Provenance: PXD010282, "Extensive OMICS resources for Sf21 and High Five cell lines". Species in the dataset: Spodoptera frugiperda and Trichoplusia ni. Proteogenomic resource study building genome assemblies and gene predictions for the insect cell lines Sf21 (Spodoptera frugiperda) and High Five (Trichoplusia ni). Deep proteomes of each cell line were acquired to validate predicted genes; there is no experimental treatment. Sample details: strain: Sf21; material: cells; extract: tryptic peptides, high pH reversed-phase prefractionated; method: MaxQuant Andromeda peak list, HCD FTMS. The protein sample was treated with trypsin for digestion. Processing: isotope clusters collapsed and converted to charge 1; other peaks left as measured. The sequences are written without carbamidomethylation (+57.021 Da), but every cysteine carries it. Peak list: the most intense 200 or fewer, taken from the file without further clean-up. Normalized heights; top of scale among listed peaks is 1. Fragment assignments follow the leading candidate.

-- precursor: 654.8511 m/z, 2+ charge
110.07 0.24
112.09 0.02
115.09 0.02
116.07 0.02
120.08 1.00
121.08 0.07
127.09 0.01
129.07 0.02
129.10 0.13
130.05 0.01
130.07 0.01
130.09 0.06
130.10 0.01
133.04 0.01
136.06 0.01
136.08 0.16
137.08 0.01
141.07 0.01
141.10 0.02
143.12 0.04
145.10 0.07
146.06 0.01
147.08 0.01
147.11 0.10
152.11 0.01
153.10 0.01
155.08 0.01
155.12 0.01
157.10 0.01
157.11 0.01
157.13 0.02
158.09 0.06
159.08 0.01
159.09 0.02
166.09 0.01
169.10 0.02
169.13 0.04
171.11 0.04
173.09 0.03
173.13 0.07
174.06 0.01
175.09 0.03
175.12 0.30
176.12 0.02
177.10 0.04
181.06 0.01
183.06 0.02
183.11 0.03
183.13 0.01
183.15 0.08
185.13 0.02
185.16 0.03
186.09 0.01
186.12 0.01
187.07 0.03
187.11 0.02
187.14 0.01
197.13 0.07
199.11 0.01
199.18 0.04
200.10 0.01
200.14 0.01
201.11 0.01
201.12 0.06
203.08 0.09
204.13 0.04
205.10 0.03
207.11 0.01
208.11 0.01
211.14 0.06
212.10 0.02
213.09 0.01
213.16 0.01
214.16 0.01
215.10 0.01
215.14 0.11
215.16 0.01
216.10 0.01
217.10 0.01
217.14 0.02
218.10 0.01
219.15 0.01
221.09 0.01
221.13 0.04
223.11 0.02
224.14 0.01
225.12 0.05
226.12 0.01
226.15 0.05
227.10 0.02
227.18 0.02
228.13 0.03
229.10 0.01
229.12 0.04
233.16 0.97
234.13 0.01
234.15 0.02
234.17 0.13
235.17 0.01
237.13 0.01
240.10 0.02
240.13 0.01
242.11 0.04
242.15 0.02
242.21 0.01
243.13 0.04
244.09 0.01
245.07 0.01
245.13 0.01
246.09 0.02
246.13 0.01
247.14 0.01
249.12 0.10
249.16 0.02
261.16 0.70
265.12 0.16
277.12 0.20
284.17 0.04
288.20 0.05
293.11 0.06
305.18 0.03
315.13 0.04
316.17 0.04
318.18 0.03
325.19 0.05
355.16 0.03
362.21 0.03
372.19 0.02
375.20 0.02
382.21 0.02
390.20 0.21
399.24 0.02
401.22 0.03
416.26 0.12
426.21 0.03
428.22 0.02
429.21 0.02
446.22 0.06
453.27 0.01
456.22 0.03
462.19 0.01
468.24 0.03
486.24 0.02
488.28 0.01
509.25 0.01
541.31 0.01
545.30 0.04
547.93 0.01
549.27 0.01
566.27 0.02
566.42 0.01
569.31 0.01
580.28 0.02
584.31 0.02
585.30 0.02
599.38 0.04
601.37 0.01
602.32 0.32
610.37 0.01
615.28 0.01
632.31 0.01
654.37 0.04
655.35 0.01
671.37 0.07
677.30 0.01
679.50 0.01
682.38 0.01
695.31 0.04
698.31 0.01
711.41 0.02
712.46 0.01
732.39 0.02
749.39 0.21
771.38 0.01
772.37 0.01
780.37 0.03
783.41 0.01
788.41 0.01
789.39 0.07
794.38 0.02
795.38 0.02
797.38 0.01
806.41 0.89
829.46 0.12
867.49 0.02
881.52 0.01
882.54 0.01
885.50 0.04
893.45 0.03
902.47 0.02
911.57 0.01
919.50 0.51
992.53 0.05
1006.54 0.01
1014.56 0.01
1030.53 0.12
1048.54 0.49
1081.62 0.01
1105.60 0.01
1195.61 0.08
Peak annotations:
Imm-R-17 112.09
Imm-F 120.08
Imm-F 13C 121.08
internal-LG-28 143.12
y1-18 157.11
y1-17 158.09
internal-GE-28 159.08
internal-LG 171.11
y1 175.12
y1 13C 176.12
internal-GF-28 177.10
internal-GE 187.07
internal-GF 205.10
internal-QL-28 214.16
internal-EL-28 215.14
internal-EL-18 225.12
a2 233.16
a2 13C 234.17
a2 13C2 235.17
internal-QL 242.15
internal-EL 243.13
internal-FE-28 249.12
b2 261.16
internal-FE 277.12
y2 288.20
internal-GEQ 315.13
internal-LGF 318.18
a3 362.21
b3-18 372.19
y6^2 375.20
b3 390.20
y3-17 399.24
y3 416.26
y4 545.30
y5-18 584.31
y5 602.32
y6 749.39
y7-18 788.41
y7-17 789.39
y7 806.41
b8 893.45
y8-17 902.47
y8 919.50
y9-18 1030.53
y9 1048.54
y10 1195.61
Candidate sequences:
  LFELGFGEQLR	almost certain
Mods: none; Calculated mass: 1307.6874 Da; Mass error: +0.2 ppm; Matched intensity: 65%; Cleavages seen: 10 of 10; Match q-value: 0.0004; Precursor neutral mass: 1307.688 Da